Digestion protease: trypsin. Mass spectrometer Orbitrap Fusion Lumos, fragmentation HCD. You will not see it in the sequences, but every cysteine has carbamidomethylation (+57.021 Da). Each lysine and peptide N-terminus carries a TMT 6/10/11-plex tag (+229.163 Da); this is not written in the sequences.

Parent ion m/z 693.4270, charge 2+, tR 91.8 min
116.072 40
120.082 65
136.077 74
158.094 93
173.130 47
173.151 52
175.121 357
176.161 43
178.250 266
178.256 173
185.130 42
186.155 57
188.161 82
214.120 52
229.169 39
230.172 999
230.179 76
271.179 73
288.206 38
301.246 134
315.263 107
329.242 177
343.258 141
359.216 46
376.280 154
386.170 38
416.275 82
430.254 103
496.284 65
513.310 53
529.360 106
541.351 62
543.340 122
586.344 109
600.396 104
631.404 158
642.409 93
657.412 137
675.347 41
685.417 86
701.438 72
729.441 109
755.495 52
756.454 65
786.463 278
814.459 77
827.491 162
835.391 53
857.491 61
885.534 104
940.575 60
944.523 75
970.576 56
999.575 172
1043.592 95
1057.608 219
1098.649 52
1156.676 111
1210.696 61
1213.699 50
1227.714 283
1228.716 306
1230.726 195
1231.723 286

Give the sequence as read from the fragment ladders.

Since the precursor at m/z 693.4270 has charge 2+, its neutral mass is 1384.839 Da.

With water plus a proton (19.018) as the starting point, the y ladder from the C-terminus reads:
y1 175.121: +156.103 = R
y2 288.206: +113.085 = L/I
y ion 657.412: +369.206 = a gap (residues unknown)
y ion 857.491: +200.079 = a gap consistent with A + E
y ion 970.576: +113.085 = L/I
y ion 1057.608: +87.032 = S
From the final y ion to the whole peptide (MH+): 328.24 = V with the terminal +229.16

Take a proton (1.007) as the start and read the b series from the N-terminus:
b1 329.242: +328.235 = V with the terminal +229.16
b2 416.275: +87.033 = S
b3 529.360: +113.085 = L/I
b4 600.396: +71.036 = A
b5 729.441: +129.045 = E
b6 786.463: +57.022 = G
b7 885.534: +99.071 = V
b8 999.575: +114.041 = N
b9 1098.649: +99.074 = V
Between the last b ion and the whole peptide (MH+ - H2O): 269.19 = a gap consistent with L/I + R

Sequence matched: VSLAEGVNVLR (theoretical mass 1384.824 Da). The masses do not tell L from I, so that choice is not read from the ladders.

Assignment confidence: very strong
Marked peaks: y1 175.121; y2 288.206; y6 657.412; y8 857.491; y9 970.576; y10 1057.608; b1 329.242; b2 416.275; b3 529.360; b4 600.396; b5 729.441; b6 786.463; b7 885.534; b8 999.575; b9 1098.649; y1-NH3 158.094; y2-NH3 271.179; a1 301.246; tag ion 230.172